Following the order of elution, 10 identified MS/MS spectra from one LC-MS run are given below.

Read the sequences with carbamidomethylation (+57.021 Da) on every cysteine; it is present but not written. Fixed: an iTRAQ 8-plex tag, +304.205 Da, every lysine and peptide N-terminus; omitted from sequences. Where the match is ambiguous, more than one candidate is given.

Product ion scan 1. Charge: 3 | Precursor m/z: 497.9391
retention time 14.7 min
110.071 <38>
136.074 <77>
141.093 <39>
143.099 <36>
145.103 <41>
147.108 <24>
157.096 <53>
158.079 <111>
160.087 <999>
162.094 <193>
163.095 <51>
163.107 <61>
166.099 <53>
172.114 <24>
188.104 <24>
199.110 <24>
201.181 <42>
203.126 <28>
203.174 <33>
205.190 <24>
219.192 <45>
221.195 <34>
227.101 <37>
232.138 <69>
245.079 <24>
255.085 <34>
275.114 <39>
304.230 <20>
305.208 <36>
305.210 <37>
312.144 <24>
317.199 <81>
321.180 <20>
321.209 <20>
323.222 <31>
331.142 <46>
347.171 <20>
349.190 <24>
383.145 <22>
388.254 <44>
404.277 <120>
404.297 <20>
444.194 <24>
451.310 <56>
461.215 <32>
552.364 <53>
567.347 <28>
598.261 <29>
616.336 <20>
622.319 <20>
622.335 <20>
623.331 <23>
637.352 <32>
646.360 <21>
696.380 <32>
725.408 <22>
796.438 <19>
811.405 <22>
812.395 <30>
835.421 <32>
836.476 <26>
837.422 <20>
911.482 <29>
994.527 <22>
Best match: VYEDETK (confidence 0.90)
Elemental formula: C52[13C]14H106N14[15N]2O22
Monoisotopic mass: 1490.8078 Da
Order not shown by the fragments: none
Fragment ions: b1 404.277 | imm. Y 136.074 | y1 451.310 | y2 552.364 | cleaved tag 305.210 | b3 696.380 | b2 567.347 | b4 811.405 | y4 796.438

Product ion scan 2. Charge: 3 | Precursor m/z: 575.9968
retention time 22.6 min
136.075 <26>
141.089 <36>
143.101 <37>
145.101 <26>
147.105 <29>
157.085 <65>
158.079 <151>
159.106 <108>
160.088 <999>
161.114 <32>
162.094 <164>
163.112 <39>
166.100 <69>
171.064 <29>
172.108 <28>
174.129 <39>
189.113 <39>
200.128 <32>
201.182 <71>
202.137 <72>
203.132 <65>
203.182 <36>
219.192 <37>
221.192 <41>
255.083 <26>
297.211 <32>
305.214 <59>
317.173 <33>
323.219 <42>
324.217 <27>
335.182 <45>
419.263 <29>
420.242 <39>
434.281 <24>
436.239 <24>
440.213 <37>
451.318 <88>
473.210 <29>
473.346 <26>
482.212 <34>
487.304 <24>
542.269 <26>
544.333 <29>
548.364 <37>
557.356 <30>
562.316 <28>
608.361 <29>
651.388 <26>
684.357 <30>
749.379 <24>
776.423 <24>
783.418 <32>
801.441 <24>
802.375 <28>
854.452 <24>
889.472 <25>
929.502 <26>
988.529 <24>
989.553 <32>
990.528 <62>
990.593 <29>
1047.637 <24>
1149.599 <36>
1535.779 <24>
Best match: DYTVAQVPPK (confidence 0.90)
Elemental formula: C65[13C]14H128N18[15N]2O22
Monoisotopic mass: 1724.9922 Da
Order not shown by the fragments: Y2-T3, Q6-V7
Fragment ions: y1 451.318 | cleaved tag 305.214 | y3²⁺ 323.219 | b1 420.242 | y2 548.364 | b4 783.418 | b3 684.357 | imm. Y 136.075 | b5 854.452

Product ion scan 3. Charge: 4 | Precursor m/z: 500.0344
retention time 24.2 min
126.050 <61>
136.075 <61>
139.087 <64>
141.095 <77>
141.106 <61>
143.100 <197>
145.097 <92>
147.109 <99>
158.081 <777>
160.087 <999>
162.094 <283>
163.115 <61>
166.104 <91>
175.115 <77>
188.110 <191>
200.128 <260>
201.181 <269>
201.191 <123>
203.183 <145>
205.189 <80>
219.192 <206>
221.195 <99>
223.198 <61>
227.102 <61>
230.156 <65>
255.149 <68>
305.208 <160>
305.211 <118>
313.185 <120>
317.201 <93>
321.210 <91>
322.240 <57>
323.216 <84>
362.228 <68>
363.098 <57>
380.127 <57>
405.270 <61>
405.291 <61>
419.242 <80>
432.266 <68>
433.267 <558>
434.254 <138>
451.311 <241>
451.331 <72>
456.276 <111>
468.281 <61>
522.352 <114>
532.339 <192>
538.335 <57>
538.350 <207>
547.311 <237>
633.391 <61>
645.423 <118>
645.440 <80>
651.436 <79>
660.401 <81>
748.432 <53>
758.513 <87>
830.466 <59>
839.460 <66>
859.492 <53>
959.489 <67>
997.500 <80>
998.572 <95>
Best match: QGGITSEQAAVISK (confidence 0.90)
Elemental formula: C72[13C]14H149N23[15N]2O28
Monoisotopic mass: 1996.1414 Da
Order not shown by the fragments: T5-V11
Fragment ions: b1 433.267 | y1 451.311 | b3 547.311 | y2 538.350 | cleaved tag 305.211 | b4 660.401 | y3 651.436 | a1 405.270 | b6-H2O 830.466

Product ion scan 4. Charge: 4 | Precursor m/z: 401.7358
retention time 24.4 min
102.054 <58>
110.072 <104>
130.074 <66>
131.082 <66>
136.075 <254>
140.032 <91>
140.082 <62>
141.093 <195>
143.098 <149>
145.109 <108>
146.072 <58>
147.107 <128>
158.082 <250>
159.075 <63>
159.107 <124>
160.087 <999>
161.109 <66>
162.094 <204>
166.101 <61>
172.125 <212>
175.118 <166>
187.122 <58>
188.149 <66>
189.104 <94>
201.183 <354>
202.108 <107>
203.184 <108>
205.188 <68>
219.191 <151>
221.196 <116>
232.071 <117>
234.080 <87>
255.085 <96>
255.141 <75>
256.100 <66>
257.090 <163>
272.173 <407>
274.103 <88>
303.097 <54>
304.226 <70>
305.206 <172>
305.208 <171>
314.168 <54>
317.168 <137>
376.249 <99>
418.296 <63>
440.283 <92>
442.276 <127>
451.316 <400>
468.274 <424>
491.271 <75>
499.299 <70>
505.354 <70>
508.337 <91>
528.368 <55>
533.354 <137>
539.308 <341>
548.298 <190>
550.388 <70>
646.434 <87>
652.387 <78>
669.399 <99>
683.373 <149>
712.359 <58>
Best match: YALTGDEVK (confidence 0.95)
Elemental formula: C58[13C]14H118N16[15N]2O22
Monoisotopic mass: 1602.9078 Da
Order not shown by the fragments: T4-E7
Fragment ions: b1 468.274 | y1 451.316 | b2 539.308 | imm. Y 136.075 | y2-NH3 533.354 | a1 440.283 | b3 652.387 | y2 550.388 | imm. E 102.054

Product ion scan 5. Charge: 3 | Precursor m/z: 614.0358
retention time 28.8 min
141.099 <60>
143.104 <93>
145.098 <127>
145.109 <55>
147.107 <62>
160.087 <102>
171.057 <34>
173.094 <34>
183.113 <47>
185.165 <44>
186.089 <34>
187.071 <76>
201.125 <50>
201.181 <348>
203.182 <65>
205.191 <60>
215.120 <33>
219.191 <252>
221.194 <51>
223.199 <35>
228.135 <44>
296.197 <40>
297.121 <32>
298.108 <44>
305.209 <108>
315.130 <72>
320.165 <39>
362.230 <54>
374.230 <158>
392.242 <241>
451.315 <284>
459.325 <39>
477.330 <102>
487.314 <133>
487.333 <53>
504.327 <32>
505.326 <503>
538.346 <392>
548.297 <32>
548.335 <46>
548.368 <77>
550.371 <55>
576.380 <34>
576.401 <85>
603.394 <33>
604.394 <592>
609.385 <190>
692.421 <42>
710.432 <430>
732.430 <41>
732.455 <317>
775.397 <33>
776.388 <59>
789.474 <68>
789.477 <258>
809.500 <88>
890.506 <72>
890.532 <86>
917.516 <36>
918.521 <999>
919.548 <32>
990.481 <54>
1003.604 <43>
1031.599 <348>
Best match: SLVQGELVTASK (confidence 0.99)
Elemental formula: C67[13C]14H142N20[15N]2O25
Monoisotopic mass: 1839.0927 Da
Order not shown by the fragments: none
Fragment ions: b6 918.521 | b3 604.394 | b2 505.326 | y4 710.432 | y2 538.346 | b7 1031.599 | b4 732.455 | y1 451.315 | b5 789.477 | b1 392.242 | y3 609.385 | b2-H2O 487.314 | cleaved tag 305.209 | a2 477.330 | y5 809.500 | a3 576.401 | internal-GE 187.071 | internal-QGE 315.130 | internal-VQ 228.135 | a7 1003.604 | y4-H2O 692.421 | internal-QGE-H2O 297.121

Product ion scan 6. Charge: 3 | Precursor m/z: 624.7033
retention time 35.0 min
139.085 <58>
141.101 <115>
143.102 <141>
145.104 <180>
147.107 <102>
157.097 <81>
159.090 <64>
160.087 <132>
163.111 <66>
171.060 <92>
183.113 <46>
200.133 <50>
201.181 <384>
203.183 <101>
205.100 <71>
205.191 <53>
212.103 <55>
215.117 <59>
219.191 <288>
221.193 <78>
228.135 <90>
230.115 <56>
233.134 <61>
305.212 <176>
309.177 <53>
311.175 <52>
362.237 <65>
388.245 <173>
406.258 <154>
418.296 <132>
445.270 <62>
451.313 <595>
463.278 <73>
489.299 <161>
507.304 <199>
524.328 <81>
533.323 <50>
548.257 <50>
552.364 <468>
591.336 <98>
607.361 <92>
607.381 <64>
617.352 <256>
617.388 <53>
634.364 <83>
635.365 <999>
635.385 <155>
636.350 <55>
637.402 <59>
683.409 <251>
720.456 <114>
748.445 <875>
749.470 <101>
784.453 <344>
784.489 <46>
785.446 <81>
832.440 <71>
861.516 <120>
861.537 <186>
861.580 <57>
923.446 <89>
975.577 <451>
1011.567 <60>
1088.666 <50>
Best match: TTQIINITMTK (confidence 0.99)
Elemental formula: C68[13C]14H146N20[15N]2O24S
Monoisotopic mass: 1871.1011 Da
Order not shown by the fragments: none
Fragment ions: b3 635.365 | b4 748.445 | y1 451.313 | y2 552.364 | b6 975.577 | y4 784.453 | b3-H2O 617.352 | y3 683.409 | b2 507.304 | b5 861.537 | cleaved tag 305.212 | b2-H2O 489.299 | b1 406.258 | a4 720.456 | internal-IN 228.135 | a3 607.381 | y6 1011.567 | internal-TQ 230.115 | internal-TQ-H2O 212.103 | b7 1088.666

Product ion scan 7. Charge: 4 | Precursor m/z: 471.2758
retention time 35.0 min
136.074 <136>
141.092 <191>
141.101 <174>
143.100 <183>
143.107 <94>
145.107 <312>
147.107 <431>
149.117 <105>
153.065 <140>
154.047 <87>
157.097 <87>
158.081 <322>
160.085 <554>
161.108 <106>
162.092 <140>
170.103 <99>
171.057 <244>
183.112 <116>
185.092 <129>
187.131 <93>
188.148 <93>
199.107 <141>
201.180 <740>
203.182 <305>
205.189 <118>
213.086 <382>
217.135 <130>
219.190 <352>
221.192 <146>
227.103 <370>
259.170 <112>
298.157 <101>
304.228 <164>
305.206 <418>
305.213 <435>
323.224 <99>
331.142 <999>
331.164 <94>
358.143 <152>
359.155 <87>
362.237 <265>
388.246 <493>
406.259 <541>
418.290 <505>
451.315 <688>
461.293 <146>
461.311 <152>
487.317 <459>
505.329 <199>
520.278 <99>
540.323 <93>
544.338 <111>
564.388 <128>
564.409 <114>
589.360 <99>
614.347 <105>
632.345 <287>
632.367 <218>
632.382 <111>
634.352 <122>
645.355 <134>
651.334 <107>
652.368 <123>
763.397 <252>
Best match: ISM(+15.99)PDLNLNLK (confidence 0.90)
Elemental formula: C69[13C]14H144N20[15N]2O24S
Monoisotopic mass: 1881.0855 Da
Order not shown by the fragments: P4-N9
Fragment ions: y1 451.315 | b1 418.290 | b2-H2O 487.317 | cleaved tag 305.213 | b2 505.329 | b3 652.368 | b3-H2O 634.352 | y2 564.409

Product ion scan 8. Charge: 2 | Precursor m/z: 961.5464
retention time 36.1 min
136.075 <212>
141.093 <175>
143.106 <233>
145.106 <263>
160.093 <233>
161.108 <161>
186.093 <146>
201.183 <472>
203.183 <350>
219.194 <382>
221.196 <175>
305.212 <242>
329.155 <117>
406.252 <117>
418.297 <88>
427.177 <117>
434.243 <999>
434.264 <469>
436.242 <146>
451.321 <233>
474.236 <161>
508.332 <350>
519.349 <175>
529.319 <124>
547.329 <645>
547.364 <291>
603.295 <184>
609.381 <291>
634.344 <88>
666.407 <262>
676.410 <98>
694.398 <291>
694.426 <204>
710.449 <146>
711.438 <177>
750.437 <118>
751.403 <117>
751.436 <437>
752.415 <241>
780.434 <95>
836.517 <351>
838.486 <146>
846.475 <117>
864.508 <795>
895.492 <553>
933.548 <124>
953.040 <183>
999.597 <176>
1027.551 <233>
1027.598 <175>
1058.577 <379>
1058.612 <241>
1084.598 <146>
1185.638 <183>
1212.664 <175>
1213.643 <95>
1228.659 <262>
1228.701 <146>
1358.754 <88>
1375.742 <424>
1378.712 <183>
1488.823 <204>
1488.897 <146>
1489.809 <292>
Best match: EIFGLYGQTTGK (confidence 0.99)
Elemental formula: C74[13C]14H140N20[15N]2O25
Monoisotopic mass: 1921.0770 Da
Order not shown by the fragments: Y6-G7
Fragment ions: b5 864.508 | b2 547.329 | b1 434.264 | b4 751.436 | y10 1375.742 | y7 1058.577 | a5 836.517 | y2 508.332 | y3 609.381 | b3 694.398 | a3 666.407 | cleaved tag 305.212 | y1 451.321 | imm. Y 136.075 | y11 1488.823 | prec-NH3²⁺ 953.040 | a2 519.349 | b8 1212.664 | b7 1084.598 | y4 710.449 | y5 838.486 | y9 1228.701 | b2-H2O 529.319 | b3-H2O 676.410

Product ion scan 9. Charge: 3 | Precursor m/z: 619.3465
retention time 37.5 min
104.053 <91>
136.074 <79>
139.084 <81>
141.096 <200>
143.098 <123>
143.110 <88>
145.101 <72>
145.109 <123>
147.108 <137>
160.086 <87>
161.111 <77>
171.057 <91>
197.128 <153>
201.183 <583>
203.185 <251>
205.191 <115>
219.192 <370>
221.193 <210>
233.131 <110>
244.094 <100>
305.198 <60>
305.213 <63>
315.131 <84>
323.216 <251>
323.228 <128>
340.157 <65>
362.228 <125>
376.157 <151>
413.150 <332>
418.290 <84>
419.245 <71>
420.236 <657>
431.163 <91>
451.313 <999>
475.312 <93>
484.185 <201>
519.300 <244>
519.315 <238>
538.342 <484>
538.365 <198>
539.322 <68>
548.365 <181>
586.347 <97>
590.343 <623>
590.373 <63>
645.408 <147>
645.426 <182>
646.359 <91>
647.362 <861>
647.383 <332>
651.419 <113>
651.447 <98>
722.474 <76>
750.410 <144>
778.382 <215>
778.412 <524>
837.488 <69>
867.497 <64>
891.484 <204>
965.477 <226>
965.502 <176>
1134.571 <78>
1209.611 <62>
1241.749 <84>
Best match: DVQMLQDAISK (confidence 0.99)
Elemental formula: C66[13C]14H138N20[15N]2O25S
Monoisotopic mass: 1855.0335 Da
Order not shown by the fragments: none
Fragment ions: y1 451.313 | b3 647.362 | b1 420.236 | b4 778.412 | y2 538.342 | b2 519.315 | b5 891.484 | a4 750.410 | y3 651.447 | imm. M 104.053 | b7 1134.571 | y4 722.474 | y5²⁺ 419.245 | y5 837.488 | cleaved tag 305.213

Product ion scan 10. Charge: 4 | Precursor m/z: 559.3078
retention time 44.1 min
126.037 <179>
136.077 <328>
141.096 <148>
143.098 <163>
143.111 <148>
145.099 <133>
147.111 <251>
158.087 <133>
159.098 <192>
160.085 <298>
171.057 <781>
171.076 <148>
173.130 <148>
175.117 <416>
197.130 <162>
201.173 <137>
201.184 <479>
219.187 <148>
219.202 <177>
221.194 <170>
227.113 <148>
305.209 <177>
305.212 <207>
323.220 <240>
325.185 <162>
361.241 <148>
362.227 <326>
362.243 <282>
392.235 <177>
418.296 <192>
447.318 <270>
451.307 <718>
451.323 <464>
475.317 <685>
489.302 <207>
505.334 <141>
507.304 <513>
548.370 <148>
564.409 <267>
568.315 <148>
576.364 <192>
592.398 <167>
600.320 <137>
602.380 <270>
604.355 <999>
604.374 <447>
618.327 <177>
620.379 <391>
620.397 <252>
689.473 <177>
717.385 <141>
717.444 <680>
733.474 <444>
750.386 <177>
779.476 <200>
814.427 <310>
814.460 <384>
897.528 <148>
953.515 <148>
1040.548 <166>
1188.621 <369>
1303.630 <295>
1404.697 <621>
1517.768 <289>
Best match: GLEILTDMSRPVQLSDR (confidence 0.99)
Elemental formula: C88[13C]7H164N27[15N]O31S
Monoisotopic mass: 2233.2043 Da
Order not shown by the fragments: M8-R10, Q13-D16
Fragment ions: b3 604.355 | b2 475.317 | b4 717.444 | y12 1404.697 | y1 175.117 | y10 1188.621 | b1 362.227 | y7 814.427 | y11 1303.630 | y13 1517.768 | a2 447.318 | cleaved tag 305.212 | a3 576.364 | y5 618.327 | y13-H2O²⁺ 750.386 | y9-NH3 1040.548 | internal-PVQ 325.185 | y8-NH3 953.515 | y6 717.385 | y5-H2O 600.320

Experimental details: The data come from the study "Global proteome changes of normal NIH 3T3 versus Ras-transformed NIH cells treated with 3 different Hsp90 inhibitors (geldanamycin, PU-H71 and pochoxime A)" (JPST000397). The material is from Mus musculus. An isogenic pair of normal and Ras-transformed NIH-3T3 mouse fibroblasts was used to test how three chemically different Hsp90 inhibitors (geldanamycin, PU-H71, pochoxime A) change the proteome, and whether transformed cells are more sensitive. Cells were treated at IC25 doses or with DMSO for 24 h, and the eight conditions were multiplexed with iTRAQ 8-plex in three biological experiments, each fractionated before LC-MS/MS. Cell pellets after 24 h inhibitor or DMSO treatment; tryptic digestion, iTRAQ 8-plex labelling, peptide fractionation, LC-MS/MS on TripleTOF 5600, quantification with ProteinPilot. Experimental condition: material: cultured fibroblast cells; time: 24 h treatment; medium: DMEM with 10% fetal bovine serum; mixed in run: normal NIH-3T3 and Ras-transformed NIH-3T3 cells treated with vehicle (DMSO), geldanamycin, PU-H71 or pochoxime A. The protease here was trypsin. Analysis was carried out on TripleTOF 5600.